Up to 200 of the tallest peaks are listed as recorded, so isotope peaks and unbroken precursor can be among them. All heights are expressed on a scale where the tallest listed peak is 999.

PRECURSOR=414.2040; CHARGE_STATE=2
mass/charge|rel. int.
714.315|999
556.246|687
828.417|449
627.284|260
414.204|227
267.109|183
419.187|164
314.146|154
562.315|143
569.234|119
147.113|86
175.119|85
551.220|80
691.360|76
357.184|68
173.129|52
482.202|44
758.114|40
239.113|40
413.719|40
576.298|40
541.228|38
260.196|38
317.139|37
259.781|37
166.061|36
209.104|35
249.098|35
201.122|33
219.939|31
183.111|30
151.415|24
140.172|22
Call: ISAHEDR (prob. 0.99)
Modifications: none
Chemical formula: C33H54N12O13
Mass error: +0.1 ppm
Protein: Spectrin alpha chain, non-erythrocytic 1 (SPTAN1, Q13813)
Taxon: Homo sapiens
Precursor neutral mass: 826.393 Da
Residues the ladder does not order: E5-D6
Fragment ions: 173.129 [a2+], 175.119 [y1+], 183.111 [b2-H2O+], 201.122 [b2+], 209.104 [int AH], 239.113 [int HE-CO], 249.098 [int HE-H2O], 267.109 [int HE], 314.146 [y5++], 414.204 [precursor++], 419.187 [y3+], 556.246 [y4+], 627.284 [y5+], 714.315 [y6+]

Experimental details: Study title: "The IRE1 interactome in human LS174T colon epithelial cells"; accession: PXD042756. The sample derives from Homo sapiens. Conditions of this sample: strain: LS174T; material: colon epithelial cell line. Proteins were proteolysed with trypsin. MS instrument: Q Exactive. Fragment m/z values are singly charged equivalents where a charge could be assigned, and as recorded otherwise.